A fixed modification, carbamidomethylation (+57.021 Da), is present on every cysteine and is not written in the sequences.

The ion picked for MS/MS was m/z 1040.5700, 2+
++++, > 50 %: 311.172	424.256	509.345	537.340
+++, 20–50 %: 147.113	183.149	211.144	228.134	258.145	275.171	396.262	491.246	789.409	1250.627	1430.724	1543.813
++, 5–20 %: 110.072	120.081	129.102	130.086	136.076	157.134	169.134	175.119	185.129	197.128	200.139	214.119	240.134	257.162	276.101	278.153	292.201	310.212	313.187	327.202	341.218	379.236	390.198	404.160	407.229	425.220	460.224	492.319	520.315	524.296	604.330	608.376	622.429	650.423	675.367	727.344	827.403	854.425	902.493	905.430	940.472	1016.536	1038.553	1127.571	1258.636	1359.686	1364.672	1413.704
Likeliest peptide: LPVNIIATNQNLNALTDQK - 0.99
PTMs: none
Elemental formula: C90H154N26O30
Calculated monoisotopic mass: 2079.1324 Da
Precursor error: -3.3 ppm
Matched intensity: 78%
Bond coverage: 16 of 18
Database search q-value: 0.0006
Neutral mass: 2079.125 Da
Stretches of unproven order: L1-P2, N9-Q10
Assignments: y1-H2O+ = 129.10 | y1-NH3+ = 130.09 | y1+ = 147.11 | int. IA-CO = 157.13 | int. PV-CO = 169.13 | a2+ = 183.15 | int. IA = 185.13 | int. PV = 197.13 | int. NI-CO = 200.14 | b2+ = 211.14 | int. VN = 214.12 | int. NI = 228.13 | y2-H2O+ = 257.16 | y2-NH3+ = 258.15 | y2+ = 275.17 | b3-H2O+ = 292.20 | b3+ = 310.21 | int. PVN = 311.17 | int. VNI = 327.20 | int. NII = 341.22 | y3+ = 390.20 | a4+ = 396.26 | b4-NH3+ = 407.23 | b4+ = 424.26 | y4+ = 491.25 | a5+ = 509.35 | b5-NH3+ = 520.32 | b5+ = 537.34 | y5+ = 604.33 | int. PVNIIA = 608.38 | a6+ = 622.43 | b6+ = 650.42 | y6+ = 675.37 | y7+ = 789.41 | y8+ = 902.49 | y9+ = 1016.54 | y10-NH3+ = 1127.57 | y11+ = 1258.64 | y12+ = 1359.69 | y13-NH3+ = 1413.70 | y13+ = 1430.72 | y14+ = 1543.81

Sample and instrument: Organisms in this study: Spodoptera frugiperda and Trichoplusia ni. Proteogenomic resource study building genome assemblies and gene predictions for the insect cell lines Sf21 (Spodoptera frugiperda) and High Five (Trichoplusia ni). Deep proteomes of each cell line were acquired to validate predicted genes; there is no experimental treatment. The sample was digested using trypsin. Peaks come from MaxQuant's processed lists, in which most multiply charged fragments are given as 1+.